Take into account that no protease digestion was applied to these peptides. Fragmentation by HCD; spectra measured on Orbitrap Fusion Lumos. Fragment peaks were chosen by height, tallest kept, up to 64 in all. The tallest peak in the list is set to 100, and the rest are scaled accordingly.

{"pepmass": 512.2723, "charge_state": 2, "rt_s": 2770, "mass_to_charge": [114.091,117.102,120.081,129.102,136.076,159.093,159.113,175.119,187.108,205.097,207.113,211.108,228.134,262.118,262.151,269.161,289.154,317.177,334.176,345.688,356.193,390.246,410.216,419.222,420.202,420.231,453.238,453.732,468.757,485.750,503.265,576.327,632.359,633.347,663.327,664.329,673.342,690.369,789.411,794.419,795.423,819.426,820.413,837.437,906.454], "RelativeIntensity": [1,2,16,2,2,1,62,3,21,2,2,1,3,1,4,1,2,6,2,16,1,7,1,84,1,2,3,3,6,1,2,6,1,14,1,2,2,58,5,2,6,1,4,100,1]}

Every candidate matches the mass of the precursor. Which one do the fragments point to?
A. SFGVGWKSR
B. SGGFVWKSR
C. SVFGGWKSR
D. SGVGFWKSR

Answer C: SVFGGWKSR.

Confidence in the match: high
Peak annotations:
y1 +R 175.119
y2 +S 262.151
y3 +K 390.246
y4 +W 576.327
y5 +G 633.347
y5^2 317.177
y6 +G 690.369
y6^2 345.688
y7 +F 837.437
y7^2 419.222
y8^2 +V 468.757
b2 +SV 187.108
b3 +F 334.176
y6-NH3 673.342
y7-H2O 819.426
y7-NH3 820.413
y7-H2O^2 410.216
a2 159.113
parent-H2O^2 503.265
internal FG 205.097
internal FGG 262.118
immonium F 120.081
immonium W 159.093